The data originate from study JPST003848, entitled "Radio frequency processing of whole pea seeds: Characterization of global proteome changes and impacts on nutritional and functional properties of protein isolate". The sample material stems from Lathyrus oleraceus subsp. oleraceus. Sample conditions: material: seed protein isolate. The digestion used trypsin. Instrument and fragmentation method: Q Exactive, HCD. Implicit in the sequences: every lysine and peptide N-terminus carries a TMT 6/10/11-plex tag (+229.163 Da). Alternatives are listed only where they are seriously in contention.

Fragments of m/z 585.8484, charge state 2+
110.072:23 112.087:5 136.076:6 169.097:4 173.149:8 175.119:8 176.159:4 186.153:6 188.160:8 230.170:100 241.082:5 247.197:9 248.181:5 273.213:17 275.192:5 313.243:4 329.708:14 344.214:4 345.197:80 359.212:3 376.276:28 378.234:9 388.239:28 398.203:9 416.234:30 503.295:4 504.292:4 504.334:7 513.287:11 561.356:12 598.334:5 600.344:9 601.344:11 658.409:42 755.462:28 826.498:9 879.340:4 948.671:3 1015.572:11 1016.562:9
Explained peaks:
m/z 376.276: y1
m/z 504.334: y2
m/z 561.356: y3
m/z 658.409: y4
m/z 329.708: y4++
m/z 755.462: y5
m/z 378.234: y5++
m/z 826.498: y6
m/z 345.197: b1
m/z 416.234: b2
m/z 513.287: b3
m/z 388.239: a2
m/z 169.097: AP internal
m/z 230.170: whole tag
Proposed peptides:
1. DAPPGQK [0.99]
Modified residues: only the fixed ones
Bonds covered: 6 of 6
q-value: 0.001
Precursor neutral mass: 1169.682 Da
Residues whose order the peaks leave open: none